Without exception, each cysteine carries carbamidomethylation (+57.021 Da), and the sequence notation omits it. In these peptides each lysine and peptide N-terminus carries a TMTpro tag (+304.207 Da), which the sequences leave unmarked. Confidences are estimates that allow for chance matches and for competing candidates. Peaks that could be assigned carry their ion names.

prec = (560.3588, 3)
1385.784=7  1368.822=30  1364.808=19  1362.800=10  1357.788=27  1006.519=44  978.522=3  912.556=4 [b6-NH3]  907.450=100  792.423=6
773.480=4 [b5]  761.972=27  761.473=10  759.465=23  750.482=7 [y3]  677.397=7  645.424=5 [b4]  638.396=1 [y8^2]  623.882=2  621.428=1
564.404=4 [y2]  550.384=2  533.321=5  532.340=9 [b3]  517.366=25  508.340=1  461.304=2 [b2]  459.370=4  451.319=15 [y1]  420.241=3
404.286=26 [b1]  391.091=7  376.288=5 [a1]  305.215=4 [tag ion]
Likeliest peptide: VGAIQRWLK (0.99)
Formula: C66[13C]14H133N17[15N]4O17
Calculated mass: 1678.0539 Da
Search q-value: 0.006
Protein match: Endoplasmic reticulum resident protein 29 (ERP29, P30040)
Location: 138-146
Taxon: Homo sapiens
Precursor neutral mass: 1678.055 Da

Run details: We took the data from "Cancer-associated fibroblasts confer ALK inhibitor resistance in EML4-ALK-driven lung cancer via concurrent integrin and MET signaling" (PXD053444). The specimen is from Homo sapiens. Experimental condition: run type: fraction series; extract: whole proteome (no phospho-enrichment); tmt channels: vehicle (DMSO) or ALK inhibitor (AL1), monoculture or coculture with fibroblasts, 4 replicates each; fraction: 09. Protease for the digest: trypsin. The instrument was Q Exactive.